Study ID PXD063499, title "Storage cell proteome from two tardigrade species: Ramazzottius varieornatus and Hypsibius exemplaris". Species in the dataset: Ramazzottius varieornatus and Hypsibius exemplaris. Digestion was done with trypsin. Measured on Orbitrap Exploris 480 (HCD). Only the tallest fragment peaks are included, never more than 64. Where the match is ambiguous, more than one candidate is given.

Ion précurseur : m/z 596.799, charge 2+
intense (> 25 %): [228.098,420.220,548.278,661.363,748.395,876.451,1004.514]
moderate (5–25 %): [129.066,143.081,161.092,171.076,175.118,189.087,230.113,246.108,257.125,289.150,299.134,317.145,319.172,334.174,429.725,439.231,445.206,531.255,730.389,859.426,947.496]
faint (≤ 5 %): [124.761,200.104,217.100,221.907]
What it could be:
  STGAQSIQTSGR, high
Molecular formula: C46H81N17O20
Theoretical neutral mass: 1191.5844 Da
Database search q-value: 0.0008
Source protein: Chitin-binding type-2 domain-containing protein (RvY_07290-1, A0A1D1V1K8)
Location: 173-184
Taxon: Ramazzottius varieornatus
Precursor neutral mass: 1191.583 Da
Cleavage: one end was not made by the enzyme
Peak assignments:
m/z 129.066: GA internal
m/z 161.092: a2
m/z 171.076: b2-H2O
m/z 175.118: y1
m/z 189.087: b2
m/z 200.104: AQ internal
m/z 228.098: b3-H2O
m/z 230.113: QT internal
m/z 246.108: b3
m/z 257.125: GAQ internal
m/z 289.150: a4
m/z 299.134: b4-H2O
m/z 317.145: b4
m/z 319.172: y3
m/z 420.220: y4
m/z 429.725: y8-H2O²⁺
m/z 445.206: b5
m/z 531.255: y5-NH3
m/z 548.278: y5
m/z 661.363: y6
m/z 730.389: y7-H2O
m/z 748.395: y7
m/z 859.426: y8-NH3
m/z 876.451: y8
m/z 947.496: y9
m/z 1004.514: y10